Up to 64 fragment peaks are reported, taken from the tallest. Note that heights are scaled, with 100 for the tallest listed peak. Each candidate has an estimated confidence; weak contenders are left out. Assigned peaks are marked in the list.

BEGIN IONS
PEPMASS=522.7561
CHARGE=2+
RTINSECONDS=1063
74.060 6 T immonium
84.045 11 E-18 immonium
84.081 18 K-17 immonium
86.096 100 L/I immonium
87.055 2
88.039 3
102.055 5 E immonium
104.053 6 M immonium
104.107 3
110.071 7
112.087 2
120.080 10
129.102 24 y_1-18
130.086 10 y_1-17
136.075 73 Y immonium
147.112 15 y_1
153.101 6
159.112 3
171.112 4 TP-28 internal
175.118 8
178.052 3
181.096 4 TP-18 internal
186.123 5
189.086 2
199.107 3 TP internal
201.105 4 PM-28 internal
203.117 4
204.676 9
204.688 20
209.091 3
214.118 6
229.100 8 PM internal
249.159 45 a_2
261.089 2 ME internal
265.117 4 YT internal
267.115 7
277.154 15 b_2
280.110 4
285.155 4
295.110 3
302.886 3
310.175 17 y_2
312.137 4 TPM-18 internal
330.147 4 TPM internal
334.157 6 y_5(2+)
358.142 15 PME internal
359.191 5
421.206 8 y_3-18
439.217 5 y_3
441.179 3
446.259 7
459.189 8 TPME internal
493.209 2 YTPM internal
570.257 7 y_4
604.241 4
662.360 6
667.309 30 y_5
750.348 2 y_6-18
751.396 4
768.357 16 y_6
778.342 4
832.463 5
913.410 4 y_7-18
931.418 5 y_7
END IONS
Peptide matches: {"IYTPMEYK": "99%"}
Chemical formula: C49H73N9O14S | Theoretical neutral mass: 1043.4998 Da | Mass error: -2.0 ppm | Matched intensity: 76% | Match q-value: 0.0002 | Protein match: Isocitrate dehydrogenase [NAD] subunit, mitochondrial (Idh3b, Q91VA7) | Taxon: Mus musculus | Observed mass: 1043.498 Da | Residues whose order the peaks leave open: none

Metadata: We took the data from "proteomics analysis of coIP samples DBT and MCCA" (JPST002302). Sample: Mus musculus. The sample: treatment: anti-DBT antibody pull-down. Digestion: trypsin. Recorded with HCD fragmentation (instrument: Q Exactive).